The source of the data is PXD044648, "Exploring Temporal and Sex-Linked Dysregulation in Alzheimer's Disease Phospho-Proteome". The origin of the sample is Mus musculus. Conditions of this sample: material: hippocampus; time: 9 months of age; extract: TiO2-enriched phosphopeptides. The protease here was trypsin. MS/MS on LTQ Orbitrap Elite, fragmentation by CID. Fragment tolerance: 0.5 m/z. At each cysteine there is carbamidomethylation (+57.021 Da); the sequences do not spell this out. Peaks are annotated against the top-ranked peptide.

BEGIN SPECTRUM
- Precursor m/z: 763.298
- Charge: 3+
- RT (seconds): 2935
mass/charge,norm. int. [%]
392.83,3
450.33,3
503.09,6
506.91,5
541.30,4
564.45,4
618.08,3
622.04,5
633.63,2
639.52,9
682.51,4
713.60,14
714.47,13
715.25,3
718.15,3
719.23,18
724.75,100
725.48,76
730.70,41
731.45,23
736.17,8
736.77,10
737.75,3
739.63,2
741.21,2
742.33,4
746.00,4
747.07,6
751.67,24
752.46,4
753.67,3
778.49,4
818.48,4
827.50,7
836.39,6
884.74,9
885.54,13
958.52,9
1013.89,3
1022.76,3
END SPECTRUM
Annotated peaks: 541.30 = y5, 392.83 = y7²⁺ +DK, 450.33 = y8²⁺ +D, 506.91 = y9²⁺ +L, 564.45 = y10²⁺ +D, 622.04 = y11²⁺ +D, 827.50 = y14²⁺ +ES[Phospho]D, 884.74 = y15²⁺ +D, 958.52 = y16²⁺ +M[Oxidation], 639.52 = y16³⁺, 778.49 = y14-H3PO4²⁺, 618.08 = b5-NH3, 736.17 = a6, 730.70 = parent-H3PO4³⁺
Potential peptides:
1. QDEM[Oxidation]DES[Phospho]DDDLDDKPSPIK, probability 98%
Formula: C88H139N22O45PS | Calculated monoisotopic mass: 2286.8723 Da | Matched intensity: 24% | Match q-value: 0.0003 | Protein: Arf-GAP with SH3 domain, ANK repeat and PH domain-containing protein 1 (Asap1, Q9QWY8) | Protein's organism: Mus musculus | Stretches of unproven order: Q1-E3, E6-D8, D13-K14, P15-K19